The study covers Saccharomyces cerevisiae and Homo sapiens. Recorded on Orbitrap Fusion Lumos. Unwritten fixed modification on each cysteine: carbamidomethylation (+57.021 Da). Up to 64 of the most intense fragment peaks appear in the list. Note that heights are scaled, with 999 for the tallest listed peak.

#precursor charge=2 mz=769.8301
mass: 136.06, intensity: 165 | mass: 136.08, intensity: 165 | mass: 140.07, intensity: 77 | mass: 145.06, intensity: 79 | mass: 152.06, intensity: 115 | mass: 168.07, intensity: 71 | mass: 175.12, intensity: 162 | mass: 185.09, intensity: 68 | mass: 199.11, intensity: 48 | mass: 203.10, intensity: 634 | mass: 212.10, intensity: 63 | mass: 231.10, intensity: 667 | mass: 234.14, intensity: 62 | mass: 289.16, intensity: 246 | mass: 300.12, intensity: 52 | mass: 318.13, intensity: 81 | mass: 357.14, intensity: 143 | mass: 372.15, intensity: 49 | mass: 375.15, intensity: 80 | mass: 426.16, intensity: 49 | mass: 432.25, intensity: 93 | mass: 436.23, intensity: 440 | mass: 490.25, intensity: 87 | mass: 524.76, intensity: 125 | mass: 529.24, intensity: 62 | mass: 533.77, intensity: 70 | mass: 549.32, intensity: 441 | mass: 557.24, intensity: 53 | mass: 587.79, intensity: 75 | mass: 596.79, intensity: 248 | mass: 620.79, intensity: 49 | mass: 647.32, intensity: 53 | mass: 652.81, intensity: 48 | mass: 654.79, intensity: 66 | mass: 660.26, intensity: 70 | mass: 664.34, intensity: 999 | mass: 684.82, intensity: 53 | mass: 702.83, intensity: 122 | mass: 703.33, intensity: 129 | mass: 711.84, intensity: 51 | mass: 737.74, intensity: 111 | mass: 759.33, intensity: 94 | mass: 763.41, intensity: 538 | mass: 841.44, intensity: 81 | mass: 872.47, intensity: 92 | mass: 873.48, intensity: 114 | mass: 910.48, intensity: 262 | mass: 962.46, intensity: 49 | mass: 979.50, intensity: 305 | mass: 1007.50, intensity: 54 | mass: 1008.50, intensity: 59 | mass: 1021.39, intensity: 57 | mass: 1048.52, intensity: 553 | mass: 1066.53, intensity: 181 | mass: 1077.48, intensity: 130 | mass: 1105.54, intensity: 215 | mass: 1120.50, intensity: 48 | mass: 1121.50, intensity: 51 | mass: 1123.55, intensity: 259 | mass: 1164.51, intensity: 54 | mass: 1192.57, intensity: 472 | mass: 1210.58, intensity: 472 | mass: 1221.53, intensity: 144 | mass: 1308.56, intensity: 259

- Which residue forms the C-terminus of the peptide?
  That is arginine (R).

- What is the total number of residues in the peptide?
  13 amino acid residues.

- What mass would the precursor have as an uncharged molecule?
  Take the m/z, subtract 1.00728, multiply what remains by 2, and you get 1537.646 Da.

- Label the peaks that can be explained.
  y1 (175.12) | y2 (289.16) | y3 (436.23) | y4 (549.32) | y5 (664.34) | y6 (763.41) | y7 (910.48) | y8 (1077.48) | y9 (1164.51) | y10 (1221.53) | y11 (1308.56) | y11++ (654.79) | b2 (231.10) | b3 (318.13) | b4 (375.15) | y5-NH3 (647.32) | y8-H3PO4 (979.50) | y8-H3PO4++ (490.25) | y9-H3PO4 (1066.53) | y9-H3PO4++ (533.77) | y10-H3PO4 (1123.55) | y11-H3PO4 (1210.58) | b3-H2O (300.12) | b4-H2O (357.14) | a2 (203.10) | int. SG (145.06)

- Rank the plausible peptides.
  {"TESGSS[Phospho]FVDLFNR": 0.99}

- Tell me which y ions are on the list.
  y1, y2, y3, y4, y5, y6, y7, y8, y9, y10 and y11.

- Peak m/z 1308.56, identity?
  The peak at m/z 1308.56 is assigned to y11, which represents the last 11 residues (SGSSFVDLFNR), charge 1+.

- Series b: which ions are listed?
  b2, b3 and b4.

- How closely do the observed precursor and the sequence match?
  Error +0.4 ppm vs. calculated m/z 769.8298.